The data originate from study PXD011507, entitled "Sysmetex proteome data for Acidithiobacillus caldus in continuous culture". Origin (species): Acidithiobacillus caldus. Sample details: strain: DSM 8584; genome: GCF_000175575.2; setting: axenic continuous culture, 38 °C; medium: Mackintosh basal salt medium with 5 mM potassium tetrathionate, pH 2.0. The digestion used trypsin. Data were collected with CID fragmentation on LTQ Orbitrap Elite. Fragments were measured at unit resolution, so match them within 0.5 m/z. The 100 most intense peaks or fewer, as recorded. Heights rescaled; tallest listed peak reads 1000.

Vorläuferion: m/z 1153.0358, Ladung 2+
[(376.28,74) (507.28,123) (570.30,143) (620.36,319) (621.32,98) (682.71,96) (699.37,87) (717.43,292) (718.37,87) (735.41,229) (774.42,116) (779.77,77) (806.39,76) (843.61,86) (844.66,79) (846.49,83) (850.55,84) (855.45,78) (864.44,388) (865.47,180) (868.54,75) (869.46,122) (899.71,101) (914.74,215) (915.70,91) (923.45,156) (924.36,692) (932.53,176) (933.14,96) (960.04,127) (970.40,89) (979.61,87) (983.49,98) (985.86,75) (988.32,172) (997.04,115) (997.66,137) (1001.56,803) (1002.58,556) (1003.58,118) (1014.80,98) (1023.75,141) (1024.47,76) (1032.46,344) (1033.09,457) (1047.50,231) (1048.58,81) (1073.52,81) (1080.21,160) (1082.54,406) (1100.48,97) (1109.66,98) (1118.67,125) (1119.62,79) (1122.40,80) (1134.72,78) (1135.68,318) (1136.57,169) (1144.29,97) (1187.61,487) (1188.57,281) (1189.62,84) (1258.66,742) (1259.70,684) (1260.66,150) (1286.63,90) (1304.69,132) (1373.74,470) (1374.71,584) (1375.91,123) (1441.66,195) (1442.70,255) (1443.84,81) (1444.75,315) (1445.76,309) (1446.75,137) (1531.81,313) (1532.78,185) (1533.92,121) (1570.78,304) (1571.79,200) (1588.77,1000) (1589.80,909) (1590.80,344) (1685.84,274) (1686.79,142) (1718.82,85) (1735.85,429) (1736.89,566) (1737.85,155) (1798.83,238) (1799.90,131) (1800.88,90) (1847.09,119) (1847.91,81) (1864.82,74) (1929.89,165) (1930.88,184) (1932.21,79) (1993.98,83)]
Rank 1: AAVAEQFGSADAWHEDLMSAAK
Reliability: near certain
Lower-ranked matches: none found
Modifications: none; Share of listed intensity explained: 65%; Bonds covered: 16 of 21
What each peak is:
- y4, 376.28
- y5, 507.28
- b6, 570.30
- y6, 620.36
- y6 13C, 621.32
- b7-H2O, 699.37
- b7, 717.43
- y7, 735.41
- b8, 774.42
- b16 2+ or b9-H2O, 843.61
- y8-H2O, 846.49
- y8, 864.44
- y8 13C, 865.47
- y16 2+, 868.54
- b10, 932.53
- y9-H2O, 983.49
- y18 2+, 997.04
- y9, 1001.56
- y9 13C, 1002.58
- y19 2+, 1032.46
- b11, 1047.50
- b11 13C, 1048.58
- b21 2+, 1080.21
- b12-H2O, 1100.48
- b12, 1118.67
- b12 13C, 1119.62
- parent-H2O 2+, 1144.29
- y10, 1187.61
- y10 13C, 1188.57
- y11, 1258.66
- y11 13C, 1259.70
- b13-H2O, 1286.63
- b13, 1304.69
- y12, 1373.74
- b14, 1441.66
- y13, 1444.75
- y13 13C, 1445.76
- y14, 1531.81
- y14 13C, 1532.78
- b15, 1570.78
- y15, 1588.77
- y15 13C, 1589.80
- b16, 1685.84
- b16 13C, 1686.79
- y16-NH3, 1718.82
- y16, 1735.85
- y16 13C, 1736.89
- b17, 1798.83
- b17 13C, 1799.90
- b18, 1929.89
- b18 13C, 1930.88